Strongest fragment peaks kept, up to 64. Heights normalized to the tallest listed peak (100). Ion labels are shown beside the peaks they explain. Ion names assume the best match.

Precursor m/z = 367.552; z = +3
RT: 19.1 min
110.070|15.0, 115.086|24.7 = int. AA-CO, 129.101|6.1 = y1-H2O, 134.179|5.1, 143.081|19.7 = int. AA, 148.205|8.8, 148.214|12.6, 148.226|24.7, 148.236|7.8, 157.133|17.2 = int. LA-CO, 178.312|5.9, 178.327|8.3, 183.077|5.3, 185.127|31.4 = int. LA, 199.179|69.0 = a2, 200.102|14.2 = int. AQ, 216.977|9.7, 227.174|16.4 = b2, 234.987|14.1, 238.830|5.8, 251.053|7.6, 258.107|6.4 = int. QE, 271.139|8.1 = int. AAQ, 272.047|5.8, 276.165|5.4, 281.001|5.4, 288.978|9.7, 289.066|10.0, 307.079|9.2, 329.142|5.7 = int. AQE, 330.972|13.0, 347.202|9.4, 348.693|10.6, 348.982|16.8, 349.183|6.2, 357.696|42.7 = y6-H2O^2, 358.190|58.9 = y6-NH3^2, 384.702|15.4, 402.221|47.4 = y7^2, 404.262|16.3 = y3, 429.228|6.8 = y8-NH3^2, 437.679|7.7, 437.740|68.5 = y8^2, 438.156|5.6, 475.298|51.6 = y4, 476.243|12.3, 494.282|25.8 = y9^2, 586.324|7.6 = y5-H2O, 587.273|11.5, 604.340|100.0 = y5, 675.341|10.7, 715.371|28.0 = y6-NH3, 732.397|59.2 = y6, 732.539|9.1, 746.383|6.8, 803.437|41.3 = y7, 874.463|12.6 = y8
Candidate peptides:
1) ILAAQEATRK: high
Mods: none | Chemical formula: C47H85N15O15 | Calculated monoisotopic mass: 1099.6350 Da | Intensity explained: 72% | Cleavages seen: 7 of 9 | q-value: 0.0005 | Measured neutral mass: 1099.634 Da | Order taken from the database: T8-K10

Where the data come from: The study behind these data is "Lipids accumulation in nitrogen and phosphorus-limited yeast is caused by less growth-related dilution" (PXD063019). Species listed for the study: Yarrowia lipolytica and Rhodotorula toruloides. The study tests whether lipid accumulation in nitrogen- or phosphorus-limited oleaginous yeasts comes from higher lipid biosynthetic flux or from less dilution by growth, using 13C-glucose tracing and quantitative proteomics in Rhodotorula toruloides and Yarrowia lipolytica. These runs are label-free, absolute-quantification proteomics of R. toruloides lysate spiked with the UPS2 standard and fractionated by reverse-phase HPLC. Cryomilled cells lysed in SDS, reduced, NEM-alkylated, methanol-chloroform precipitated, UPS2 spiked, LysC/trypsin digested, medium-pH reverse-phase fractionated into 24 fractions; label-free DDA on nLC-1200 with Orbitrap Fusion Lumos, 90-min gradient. Enzyme: trypsin. Method used for fragmentation: HCD.